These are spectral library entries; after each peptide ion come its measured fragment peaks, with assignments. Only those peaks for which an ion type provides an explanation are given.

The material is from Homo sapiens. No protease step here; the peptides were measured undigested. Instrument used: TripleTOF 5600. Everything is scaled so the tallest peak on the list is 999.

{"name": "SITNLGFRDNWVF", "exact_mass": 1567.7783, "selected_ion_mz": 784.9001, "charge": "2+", "peaks": [[120.083, 207, "immonium F"], [572.259, 184, "internal RDNW"], [983.479, 252, "y7"], [1023.482, 159, "y8-NH3"], [1040.488, 807, "y8"], [1090.567, 195, "a10"], [1118.566, 890, "b10"], [1267.618, 204, "y10"], [1276.653, 682, "a11"], [1287.602, 205, "b11-NH3"], [1304.639, 999, "b11"], [1368.674, 489, "y11"]]}
Posterior probability: 99%